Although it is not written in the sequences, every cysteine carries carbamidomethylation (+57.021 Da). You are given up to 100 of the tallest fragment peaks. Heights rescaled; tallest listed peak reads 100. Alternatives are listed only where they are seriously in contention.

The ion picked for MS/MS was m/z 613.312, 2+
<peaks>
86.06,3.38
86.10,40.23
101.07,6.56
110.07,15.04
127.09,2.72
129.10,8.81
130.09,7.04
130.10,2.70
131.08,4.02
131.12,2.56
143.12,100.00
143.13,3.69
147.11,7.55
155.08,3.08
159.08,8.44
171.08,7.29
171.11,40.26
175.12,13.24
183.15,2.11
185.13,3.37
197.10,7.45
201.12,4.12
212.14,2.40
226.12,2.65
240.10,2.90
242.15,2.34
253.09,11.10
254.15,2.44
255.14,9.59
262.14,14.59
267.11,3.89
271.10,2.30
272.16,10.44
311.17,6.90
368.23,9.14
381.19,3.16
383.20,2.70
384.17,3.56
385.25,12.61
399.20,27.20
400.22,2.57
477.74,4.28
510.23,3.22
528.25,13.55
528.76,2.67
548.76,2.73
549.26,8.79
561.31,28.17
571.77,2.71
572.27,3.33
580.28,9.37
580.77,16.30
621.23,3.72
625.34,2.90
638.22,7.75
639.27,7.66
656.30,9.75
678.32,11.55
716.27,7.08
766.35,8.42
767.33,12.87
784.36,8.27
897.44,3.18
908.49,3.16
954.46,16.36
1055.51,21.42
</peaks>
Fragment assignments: 86.10 -> immonium L/I, 101.07 -> immonium Q, 110.07 -> immonium H, 129.10 -> y1-18, 130.09 -> y1-17, 131.08 -> internal TG-28, 143.12 -> a2, 147.11 -> y1, 159.08 -> internal TG, 171.11 -> b2, 201.12 -> internal VT, 242.15 -> internal LQ, 253.09 -> internal HD, 254.15 -> b3-18, 262.14 -> y2, 267.11 -> internal EH, 272.16 -> b3, 311.17 -> b4-18, 381.19 -> y3-18, 384.17 -> y6-17(2+), 399.20 -> y3, 400.22 -> internal TGLQ, 477.74 -> y8(2+), 510.23 -> y4-18, 528.25 -> y4, 639.27 -> y5-17, 656.30 -> y5, 766.35 -> y6-18, 767.33 -> y6-17, 784.36 -> y6, 897.44 -> y7, 954.46 -> y8, 1055.51 -> y9
ID: AVTGLQQEHDK
Estimated confidence: confident, 99%
Chemical formula: C51H84N16O19
Cleavages seen: 9 of 10
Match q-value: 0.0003
Organism: Homo sapiens
Measured neutral mass: 1224.609 Da
Residues the ladder does not order: A1-V2

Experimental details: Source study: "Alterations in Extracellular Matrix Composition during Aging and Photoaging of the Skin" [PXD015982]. Sample origin: Homo sapiens. Sample conditions: material: skin, hip. The enzyme used for digestion was trypsin. Spectrometer: LTQ Orbitrap Velos.